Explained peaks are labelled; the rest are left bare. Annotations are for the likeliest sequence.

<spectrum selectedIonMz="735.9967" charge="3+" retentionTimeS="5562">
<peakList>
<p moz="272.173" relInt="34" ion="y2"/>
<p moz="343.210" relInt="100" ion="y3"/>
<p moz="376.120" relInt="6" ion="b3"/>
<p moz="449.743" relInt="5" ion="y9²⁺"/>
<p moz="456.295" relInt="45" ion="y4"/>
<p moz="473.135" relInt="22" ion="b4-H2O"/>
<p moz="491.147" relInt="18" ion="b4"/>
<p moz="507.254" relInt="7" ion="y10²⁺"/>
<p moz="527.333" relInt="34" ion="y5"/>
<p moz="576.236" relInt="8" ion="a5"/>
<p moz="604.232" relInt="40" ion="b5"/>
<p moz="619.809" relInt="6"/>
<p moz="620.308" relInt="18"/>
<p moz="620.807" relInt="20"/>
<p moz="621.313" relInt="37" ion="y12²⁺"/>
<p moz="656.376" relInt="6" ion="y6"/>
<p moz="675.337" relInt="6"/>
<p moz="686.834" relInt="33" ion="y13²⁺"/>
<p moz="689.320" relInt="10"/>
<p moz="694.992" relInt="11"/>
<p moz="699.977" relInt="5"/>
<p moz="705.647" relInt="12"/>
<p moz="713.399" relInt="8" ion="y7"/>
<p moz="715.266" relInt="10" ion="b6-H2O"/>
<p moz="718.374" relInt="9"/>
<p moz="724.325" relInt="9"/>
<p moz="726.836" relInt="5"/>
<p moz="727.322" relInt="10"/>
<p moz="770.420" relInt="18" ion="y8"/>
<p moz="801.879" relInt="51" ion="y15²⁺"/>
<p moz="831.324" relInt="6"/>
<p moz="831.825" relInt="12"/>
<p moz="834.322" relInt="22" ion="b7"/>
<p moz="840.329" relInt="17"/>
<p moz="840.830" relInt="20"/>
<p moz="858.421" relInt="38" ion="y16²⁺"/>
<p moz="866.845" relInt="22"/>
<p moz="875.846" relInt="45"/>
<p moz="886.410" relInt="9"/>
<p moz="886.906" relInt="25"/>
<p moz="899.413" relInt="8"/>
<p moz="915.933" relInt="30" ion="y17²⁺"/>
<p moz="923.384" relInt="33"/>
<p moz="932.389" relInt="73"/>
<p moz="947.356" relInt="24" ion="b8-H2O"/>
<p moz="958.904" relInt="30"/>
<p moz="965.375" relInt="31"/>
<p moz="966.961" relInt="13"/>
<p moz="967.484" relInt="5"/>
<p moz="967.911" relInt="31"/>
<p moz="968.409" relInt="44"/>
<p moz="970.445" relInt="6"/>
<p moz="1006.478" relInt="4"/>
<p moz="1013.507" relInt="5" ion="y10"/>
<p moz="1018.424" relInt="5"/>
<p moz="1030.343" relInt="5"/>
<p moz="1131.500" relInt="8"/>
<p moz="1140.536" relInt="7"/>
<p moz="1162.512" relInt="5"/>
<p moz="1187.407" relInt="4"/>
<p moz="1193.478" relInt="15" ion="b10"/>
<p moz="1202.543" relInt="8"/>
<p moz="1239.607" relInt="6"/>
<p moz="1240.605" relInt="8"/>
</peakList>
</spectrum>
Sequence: [Formyl]-MDTDLETMDLDQGGEALAPR
Est. probability: 80%
Not ruled out: other, probability 20%
Precursor neutral mass: 2204.968 Da

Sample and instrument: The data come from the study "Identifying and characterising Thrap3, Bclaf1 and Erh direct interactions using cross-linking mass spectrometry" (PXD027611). The biological source of the sample is Mus musculus. Sample conditions: strain: mouse embryonic stem cells; material: nuclear extract; treatment: DSSO cross-linking; extract: anti-ARID1A immunoprecipitation, high-pH reversed-phase fractionated. Digestion was done with trypsin. Tandem mass spectra were obtained on Orbitrap Fusion Lumos by means of CID fragmentation.